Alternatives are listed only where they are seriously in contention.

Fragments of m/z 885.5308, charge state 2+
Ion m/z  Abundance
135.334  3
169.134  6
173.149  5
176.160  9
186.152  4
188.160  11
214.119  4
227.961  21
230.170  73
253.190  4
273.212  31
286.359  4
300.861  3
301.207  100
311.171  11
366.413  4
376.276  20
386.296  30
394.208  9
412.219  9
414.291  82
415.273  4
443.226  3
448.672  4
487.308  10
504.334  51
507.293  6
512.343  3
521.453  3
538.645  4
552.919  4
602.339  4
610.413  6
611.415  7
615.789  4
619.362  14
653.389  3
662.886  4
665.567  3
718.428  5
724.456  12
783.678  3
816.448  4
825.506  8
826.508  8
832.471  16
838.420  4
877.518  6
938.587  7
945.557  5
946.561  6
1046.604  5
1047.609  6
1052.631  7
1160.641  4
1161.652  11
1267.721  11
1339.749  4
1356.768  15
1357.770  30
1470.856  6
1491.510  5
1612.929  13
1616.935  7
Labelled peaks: 376.28 is y1, 504.33 is y2, 619.36 is y3, 718.43 is y4, 832.47 is y5, 945.56 is y6, 1046.60 is y7, 1160.64 is y8, 1356.77 is y10, 301.21 is b1, 414.29 is b2, 610.41 is b4, 724.46 is b5, 825.51 is b6, 938.59 is b7, 1052.63 is b8, 487.31 is y2-NH3, 602.34 is y3-NH3, 1339.75 is y10-NH3, 273.21 is a1, 386.30 is a2, 214.12 is internal VN, 311.17 is internal PVN, 412.22 is internal PVNT, 443.23 is internal NTIN, 230.17 is whole tag, 826.51 is b6+i, 1047.61 is y7+i
ID: (+229.16)-ALPVNTINVDQK(+229.16) [99%]
Modifications: a TMT 6/10/11-plex tag on the N-terminus and a TMT 6/10/11-plex tag on K12 | Formula: C73[13C]8H138N18[15N]2O23 | Intensity explained: 70% | Backbone bonds with an ion: 10 of 11 | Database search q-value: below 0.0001 | Protein match: ORF (ORF, Q8I7Q1) | Location: 603-614 | Species: Drosophila melanogaster | Observed mass: 1769.047 Da

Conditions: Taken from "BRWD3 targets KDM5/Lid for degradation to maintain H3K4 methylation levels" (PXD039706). Sample origin: Drosophila melanogaster. Sample details: material: embryos; time: 18-24 h after egg laying; extract: anti-HA immunoprecipitation; mixed conditions: BRWD3-HA IP and Oregon-R control IP, 3 replicates each. Protease used: trypsin. The instrument was Orbitrap Fusion, and the fragmentation method was HCD.